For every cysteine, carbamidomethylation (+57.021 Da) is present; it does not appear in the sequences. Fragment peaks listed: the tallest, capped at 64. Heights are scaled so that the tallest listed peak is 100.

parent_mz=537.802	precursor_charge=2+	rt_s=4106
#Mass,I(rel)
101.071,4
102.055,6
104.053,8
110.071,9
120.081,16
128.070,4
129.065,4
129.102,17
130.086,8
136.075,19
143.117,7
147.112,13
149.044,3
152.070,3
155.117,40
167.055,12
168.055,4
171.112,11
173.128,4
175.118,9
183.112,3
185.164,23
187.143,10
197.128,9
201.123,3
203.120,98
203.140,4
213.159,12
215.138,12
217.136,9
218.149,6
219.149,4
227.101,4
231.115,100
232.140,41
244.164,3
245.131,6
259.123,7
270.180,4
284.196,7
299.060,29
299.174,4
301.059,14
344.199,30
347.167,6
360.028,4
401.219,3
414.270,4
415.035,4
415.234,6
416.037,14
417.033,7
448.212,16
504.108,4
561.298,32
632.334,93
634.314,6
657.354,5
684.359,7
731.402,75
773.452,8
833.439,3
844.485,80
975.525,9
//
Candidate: VMIVAITDGR, 0.99
Theoretical neutral mass: 1073.5903 Da; Share of listed intensity explained: 69%; Cleavages seen: 9 of 9; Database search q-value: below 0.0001; Organism: Marchantia polymorpha; Residues whose order the peaks leave open: none
Peak annotations:
104.053: immonium M
143.117: int(VA-CO)
171.112: int(VA)
175.118: y1+
185.164: int(IV-CO)
187.143: int(IT-CO)
197.128: int(IT-H2O)
203.120: a2+
213.159: int(IV)
215.138: int(IT)
217.136: int(MI-CO)
231.115: b2+
232.140: y2+
245.131: int(MI)
284.196: int(IVA)
344.199: b3+
347.167: y3+
415.234: int(MIVA)
448.212: y4+
561.298: y5+
632.334: y6+
731.402: y7+
844.485: y8+
975.525: y9+

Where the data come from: Sample organism: Marchantia polymorpha. The study compares Marchantia polymorpha knock-down mutants of the FERONIA homolog (Mpfer-1) and the MARIS homolog (Mpmri-1) with wild-type Tak-1 and Tak-2 by transcriptomics and proteomics. It asks how these cell wall integrity components regulate defense and abscisic acid responses. Sample details: run type: fraction series; material: thallus with rhizoids; pooled conditions: Tak-1, Tak-2, Mpfer-1, Mpmri-1; extract: strong cation exchange fractionation; fraction: SCX fraction 8. enzyme=trypsin. Note that the data were acquired on Q Exactive Plus with HCD fragmentation.